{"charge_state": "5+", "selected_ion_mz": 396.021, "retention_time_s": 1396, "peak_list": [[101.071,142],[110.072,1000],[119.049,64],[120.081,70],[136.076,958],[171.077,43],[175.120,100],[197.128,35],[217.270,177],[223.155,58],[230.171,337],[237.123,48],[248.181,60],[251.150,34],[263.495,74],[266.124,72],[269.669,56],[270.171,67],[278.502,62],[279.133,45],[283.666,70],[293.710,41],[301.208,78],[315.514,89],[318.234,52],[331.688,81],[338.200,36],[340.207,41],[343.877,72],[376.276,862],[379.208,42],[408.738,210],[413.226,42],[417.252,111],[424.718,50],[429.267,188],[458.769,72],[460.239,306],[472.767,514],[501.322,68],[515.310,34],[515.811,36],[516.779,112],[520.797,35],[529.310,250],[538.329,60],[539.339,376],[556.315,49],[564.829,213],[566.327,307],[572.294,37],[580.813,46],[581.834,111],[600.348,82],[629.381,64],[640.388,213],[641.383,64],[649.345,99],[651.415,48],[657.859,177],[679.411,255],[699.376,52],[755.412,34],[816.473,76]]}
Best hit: [TMT6plex]-AQHLHQLAADTYK[TMT6plex] plus a sodium ion in place of a proton (+21.982 Da), site not determined - 0.90
Source protein: Somatotropin (Gh1, P01244)
Neutral mass: 1975.069 Da
What each peak is:
101.07: Imm-Q
110.07: Imm-H
136.08: Imm-Y
223.16: internal HL-CO
230.17: whole tag
251.15: internal HL
266.12: internal QH
270.17: y2 2+
283.67: b3 2+
301.21: b1
315.51: b6 3+
340.21: b4 2+
376.28: y1
379.21: internal QHL
408.74: b5 2+
424.72: y5 2+
429.27: b2
460.24: y6 2+
472.77: b6 2+
516.78: y7 2+
520.80: b7-NH3 2+
529.31: b7 2+
538.33: a3
539.34: y2
556.32: b8-NH3 2+
564.83: b8 2+
566.33: b3
572.29: y8-NH3 2+
580.81: y8 2+
600.35: b9 2+
640.39: y3
649.35: y9 2+
651.42: a4
679.41: b4
816.47: b5

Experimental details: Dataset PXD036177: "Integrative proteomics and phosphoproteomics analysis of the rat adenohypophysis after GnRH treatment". Sample origin: Rattus norvegicus. Sample details: material: adenohypophysis; multiplexed conditions: negative control and GnRH (gonadorelin) treated. The sample was digested using trypsin. The peptide ions were fragmented by HCD; the mass spectrometer was Q Exactive HF.